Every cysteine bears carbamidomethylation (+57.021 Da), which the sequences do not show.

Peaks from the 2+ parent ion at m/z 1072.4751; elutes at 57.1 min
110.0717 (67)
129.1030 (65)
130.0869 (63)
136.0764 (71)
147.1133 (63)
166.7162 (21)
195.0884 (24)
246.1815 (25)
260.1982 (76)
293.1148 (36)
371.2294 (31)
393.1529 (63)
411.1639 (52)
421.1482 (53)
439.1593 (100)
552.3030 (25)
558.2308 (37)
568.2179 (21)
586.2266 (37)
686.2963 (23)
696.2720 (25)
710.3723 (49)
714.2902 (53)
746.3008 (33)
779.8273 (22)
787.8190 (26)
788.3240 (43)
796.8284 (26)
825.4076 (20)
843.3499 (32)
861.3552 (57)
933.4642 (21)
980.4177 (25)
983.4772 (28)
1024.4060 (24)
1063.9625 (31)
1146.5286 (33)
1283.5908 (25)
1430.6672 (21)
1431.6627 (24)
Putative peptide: EN[+0.9840]GHFQFHYSADGTYELK 0.99
Mods: deamidation on N2
Mass error: +3.4 ppm
Matched intensity: 89%
Bond coverage: 12 of 17
Species: Homo sapiens
Neutral mass: 2142.936 Da
Residues whose order the peaks leave open: E1-H4, S10-A11, Y15-E16
Explained peaks:
110.0717 → imm. H
129.1030 → y1-H2O
130.0869 → y1-NH3
136.0764 → imm. Y
147.1133 → y1
195.0884 → int GH
260.1982 → y2
293.1148 → int YE
371.2294 → y3-H2O
411.1639 → a4
421.1482 → b4-H2O
439.1593 → b4
552.3030 → y4
558.2308 → a5
568.2179 → b5-H2O
586.2266 → b5
686.2963 → a6
696.2720 → b6-H2O
710.3723 → y6
714.2902 → b6
746.3008 → b13++
787.8190 → b14-H2O++
788.3240 → b14-NH3++
796.8284 → b14++
825.4076 → y7
843.3499 → b7-H2O
861.3552 → b7
980.4177 → b8-H2O
983.4772 → y9
1063.9625 → precursor-NH3++
1146.5286 → y10
1283.5908 → y11
1430.6672 → y12
1431.6627 → y12 isotope

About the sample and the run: Source species: Homo sapiens. The proteins had been digested by trypsin. The spectra were recorded with HCD fragmentation.